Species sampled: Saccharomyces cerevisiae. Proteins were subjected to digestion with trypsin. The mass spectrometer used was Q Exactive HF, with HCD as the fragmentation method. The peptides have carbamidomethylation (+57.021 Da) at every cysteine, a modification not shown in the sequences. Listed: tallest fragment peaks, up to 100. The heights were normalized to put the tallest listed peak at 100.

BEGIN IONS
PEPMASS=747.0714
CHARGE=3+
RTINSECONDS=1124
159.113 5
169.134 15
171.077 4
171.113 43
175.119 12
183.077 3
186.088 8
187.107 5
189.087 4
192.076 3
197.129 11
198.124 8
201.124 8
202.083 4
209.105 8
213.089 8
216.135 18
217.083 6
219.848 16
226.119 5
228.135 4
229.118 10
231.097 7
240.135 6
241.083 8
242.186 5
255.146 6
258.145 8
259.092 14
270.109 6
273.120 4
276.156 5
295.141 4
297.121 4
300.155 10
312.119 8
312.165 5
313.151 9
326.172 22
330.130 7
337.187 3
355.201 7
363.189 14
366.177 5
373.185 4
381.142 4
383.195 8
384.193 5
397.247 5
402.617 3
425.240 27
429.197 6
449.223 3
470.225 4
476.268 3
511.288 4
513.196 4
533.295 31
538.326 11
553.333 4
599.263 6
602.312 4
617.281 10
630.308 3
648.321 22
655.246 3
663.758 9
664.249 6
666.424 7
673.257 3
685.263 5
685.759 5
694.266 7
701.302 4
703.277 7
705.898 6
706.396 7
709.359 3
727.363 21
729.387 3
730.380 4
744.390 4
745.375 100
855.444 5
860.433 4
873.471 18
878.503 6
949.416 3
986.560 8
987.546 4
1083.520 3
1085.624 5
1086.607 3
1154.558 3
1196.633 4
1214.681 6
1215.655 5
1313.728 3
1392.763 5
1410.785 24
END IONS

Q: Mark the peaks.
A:
m/z 169.134: int(PV-CO)
m/z 171.113: b2
m/z 186.088: int(AN)
m/z 189.087: int(SE-CO)
m/z 197.129: int(PV)
m/z 198.124: int(SK-H2O)
m/z 201.124: int(LS)
m/z 202.083: int(NS)
m/z 213.089: int(PN[Deamidated])
m/z 216.135: int(SK)
m/z 217.083: int(SE)
m/z 229.118: int(VE)
m/z 231.097: int(EE-CO)
m/z 241.083: int(EE-H2O)
m/z 242.186: int(IK)
m/z 258.145: y2-H2O
m/z 259.092: int(EE)
m/z 270.109: int(PN[Deamidated]G)
m/z 273.120: int(ANS)
m/z 276.156: y2
m/z 300.155: b3
m/z 312.119: int(EEA-H2O)
m/z 326.172: int(PVE)
m/z 330.130: int(EEA)
m/z 363.189: y3
m/z 383.195: int(PN[Deamidated]GL)
m/z 425.240: int(PVEV)
m/z 429.197: b4
m/z 470.225: int(PN[Deamidated]GLS)
m/z 476.268: y4
m/z 533.295: y5
m/z 538.326: int(PVEVI)
m/z 630.308: y6-H2O
m/z 648.321: y6
m/z 666.424: int(PVEVIK)
m/z 705.898: y13 2+
m/z 706.396: y13 2+ isotope
m/z 727.363: y7-H2O
m/z 745.375: y7
m/z 873.471: y8
m/z 986.560: y9
m/z 1085.624: y10
m/z 1313.728: y12
m/z 1410.785: y13

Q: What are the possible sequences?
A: AVEEANSKPVEVIKPN[Deamidated]GLSEK
Confidence: 99%

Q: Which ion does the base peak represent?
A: The signal at m/z 745.375 is annotated y7: the last 7 residues (PNGLSEK), charge 1+.

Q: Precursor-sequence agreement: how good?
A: The expected m/z is 747.0654, making the error +8.0 ppm.

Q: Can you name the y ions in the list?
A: y2, y3, y4, y5, y6, y7, y8, y9, y10, y12 and y13.